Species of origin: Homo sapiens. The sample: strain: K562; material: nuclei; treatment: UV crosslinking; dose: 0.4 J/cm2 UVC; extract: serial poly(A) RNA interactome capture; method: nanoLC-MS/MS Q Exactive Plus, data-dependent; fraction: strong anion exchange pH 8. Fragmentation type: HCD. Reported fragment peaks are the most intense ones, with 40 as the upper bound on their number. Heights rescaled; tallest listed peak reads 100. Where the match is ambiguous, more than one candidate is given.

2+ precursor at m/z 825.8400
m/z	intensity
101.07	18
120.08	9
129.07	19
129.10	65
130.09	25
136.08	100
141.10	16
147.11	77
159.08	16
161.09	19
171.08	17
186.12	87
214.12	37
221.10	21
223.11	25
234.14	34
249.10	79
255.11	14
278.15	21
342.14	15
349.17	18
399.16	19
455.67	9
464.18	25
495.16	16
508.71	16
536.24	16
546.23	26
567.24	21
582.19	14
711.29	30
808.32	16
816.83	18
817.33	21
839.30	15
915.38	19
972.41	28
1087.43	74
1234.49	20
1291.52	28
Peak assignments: 147.11 [y1], 234.14 [y2], 349.17 [y3], 567.24 [y5], 711.29 [y7], 915.38 [y9], 972.41 [y10], 1087.43 [y11], 1234.49 [y12], 1291.52 [y13], 129.07 [b2], 129.10 [y1-H2O], 130.09 [y1-NH3], 255.11 [b4-H2O], 342.14 [b5-H2O], 399.16 [b6-H2O], 546.23 [b7-H2O], 101.07 [a2], 816.83 [prec-H2O++], 120.08 [imm. F], 817.33 [prec-H2O++ M+1]
Best candidate: AGSGSGFN[Deamidated]GGFGSSMDSK
Confidence: very high
Alternatives: none close
Monoisotopic mass: 1649.6628 Da
Intensity explained: 51%
Organism: Homo sapiens
Precursor neutral mass: 1649.665 Da
Order not fixed by the main ion series: A1-G2, S3-S5, G10-F11, G12-S13, S14-M15